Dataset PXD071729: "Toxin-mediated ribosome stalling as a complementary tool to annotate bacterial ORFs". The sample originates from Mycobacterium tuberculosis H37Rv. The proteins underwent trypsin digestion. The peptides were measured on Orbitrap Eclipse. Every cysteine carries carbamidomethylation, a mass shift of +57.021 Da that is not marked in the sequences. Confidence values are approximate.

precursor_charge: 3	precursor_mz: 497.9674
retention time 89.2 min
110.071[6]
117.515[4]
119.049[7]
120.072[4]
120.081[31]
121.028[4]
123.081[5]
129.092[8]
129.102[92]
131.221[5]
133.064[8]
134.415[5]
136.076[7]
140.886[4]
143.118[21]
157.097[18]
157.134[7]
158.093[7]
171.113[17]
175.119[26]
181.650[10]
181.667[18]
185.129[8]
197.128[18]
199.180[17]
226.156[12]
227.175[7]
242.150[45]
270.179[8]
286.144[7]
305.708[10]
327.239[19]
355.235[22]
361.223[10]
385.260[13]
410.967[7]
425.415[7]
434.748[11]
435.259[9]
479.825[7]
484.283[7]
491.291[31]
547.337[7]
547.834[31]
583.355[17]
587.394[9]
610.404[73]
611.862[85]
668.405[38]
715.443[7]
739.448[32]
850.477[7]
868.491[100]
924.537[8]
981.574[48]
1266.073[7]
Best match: GVLGALIEEPKPIR
Probability correct: 0.99
Monoisotopic mass: 1490.8821 Da
Intensity explained: 77%
Bond coverage: 10 of 13
Protein's organism: Mycobacterium tuberculosis
Neutral mass: 1490.880 Da
Fragment assignments:
129.102  a2
143.118  internal LG-CO
157.097  b2
157.134  internal AL-CO
158.093  y1-NH3
171.113  internal LG
175.119  y1
185.129  internal AL
199.180  internal LI-CO
226.156  internal PK
227.175  internal LI
242.150  internal LGA
270.179  b3
305.708  y5++
355.235  internal LGAL
361.223  y6-H2O++
385.260  y3
434.748  y7++
491.291  y8++
547.834  y9++
583.355  y10++
610.404  y5
611.862  y11++
668.405  y12++
739.448  y6
850.477  y7-H2O
868.491  y7
981.574  y8